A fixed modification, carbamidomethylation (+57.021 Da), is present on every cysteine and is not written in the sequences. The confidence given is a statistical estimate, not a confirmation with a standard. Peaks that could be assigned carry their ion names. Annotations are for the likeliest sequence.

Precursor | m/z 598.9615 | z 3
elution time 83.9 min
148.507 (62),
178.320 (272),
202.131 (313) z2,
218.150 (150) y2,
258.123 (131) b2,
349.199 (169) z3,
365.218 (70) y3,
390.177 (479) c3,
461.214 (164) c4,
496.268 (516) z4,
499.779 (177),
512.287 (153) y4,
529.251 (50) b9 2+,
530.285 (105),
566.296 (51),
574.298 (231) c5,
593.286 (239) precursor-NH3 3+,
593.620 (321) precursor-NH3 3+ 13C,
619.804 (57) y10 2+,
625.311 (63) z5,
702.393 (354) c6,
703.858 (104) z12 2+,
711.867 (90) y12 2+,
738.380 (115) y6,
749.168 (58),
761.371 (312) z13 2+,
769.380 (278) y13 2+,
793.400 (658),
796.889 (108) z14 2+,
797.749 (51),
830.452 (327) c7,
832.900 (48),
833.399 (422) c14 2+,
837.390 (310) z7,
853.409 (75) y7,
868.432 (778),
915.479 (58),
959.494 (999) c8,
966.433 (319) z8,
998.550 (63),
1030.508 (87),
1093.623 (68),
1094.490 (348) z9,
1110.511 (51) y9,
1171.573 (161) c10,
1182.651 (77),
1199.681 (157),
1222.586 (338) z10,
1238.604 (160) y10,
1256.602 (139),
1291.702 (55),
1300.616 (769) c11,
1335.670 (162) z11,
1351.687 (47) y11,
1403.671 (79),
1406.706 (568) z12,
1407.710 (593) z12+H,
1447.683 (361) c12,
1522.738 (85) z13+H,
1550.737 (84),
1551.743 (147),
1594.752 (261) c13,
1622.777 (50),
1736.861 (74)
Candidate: WADAIKQEDPEFFAK
Probability: 99%
Modified residues: none | Calculated mass: 1793.8625 Da | Precursor mass error: +0.1 ppm | Share of listed intensity explained: 76% | Backbone bonds with an ion: 14 of 14 | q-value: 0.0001 | Neutral mass: 1793.863 Da | Order not fixed by the main ion series: none

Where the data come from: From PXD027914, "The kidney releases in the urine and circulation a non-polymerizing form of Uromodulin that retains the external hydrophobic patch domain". Experimental condition: organism: Homo sapiens; method: Orbitrap Fusion Lumos, trypsin digest, EThcD. Proteins were proteolysed with trypsin. Dissociation method: EThcD.